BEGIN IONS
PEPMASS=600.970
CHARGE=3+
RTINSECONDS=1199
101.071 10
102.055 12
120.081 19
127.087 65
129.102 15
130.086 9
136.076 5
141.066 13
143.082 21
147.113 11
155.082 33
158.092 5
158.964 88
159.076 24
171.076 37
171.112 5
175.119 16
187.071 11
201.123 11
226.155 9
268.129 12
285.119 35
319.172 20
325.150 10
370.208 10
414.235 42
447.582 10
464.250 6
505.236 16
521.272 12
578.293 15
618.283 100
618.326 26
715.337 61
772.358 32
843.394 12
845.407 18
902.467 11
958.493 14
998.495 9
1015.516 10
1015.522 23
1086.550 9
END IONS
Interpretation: GPP(+15.99)GPVGPP(+15.99)GLAGPP(+15.99)GESGR
How sure: leaning, 65%
Peak annotations:
618.283  y6
127.087  a2
715.337  y7
171.076  P(+15.99)G internal
155.082  b2
772.358  y8
159.076  GE-CO internal
143.082  P(+15.99)G-CO internal
319.172  y3
845.407  b10
175.119  y1
505.236  y5
578.293  b7
958.493  b11
102.055  E immonium
521.272  b6
268.129  b3
843.394  y9
187.071  GE internal
325.150  b4
1086.550  b13
464.250  PP(+15.99)GPV internal
158.092  y1-NH3
171.112  GL internal

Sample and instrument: Source organism: Equus caballus. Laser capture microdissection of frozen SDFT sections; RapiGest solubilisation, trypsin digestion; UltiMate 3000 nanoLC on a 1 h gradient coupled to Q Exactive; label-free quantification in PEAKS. The sample: material: superficial digital flexor tendon interfascicular matrix; time: foetus (6-9 months gestation). Digestion: trypsin. Mass spectrometer used: Q Exactive.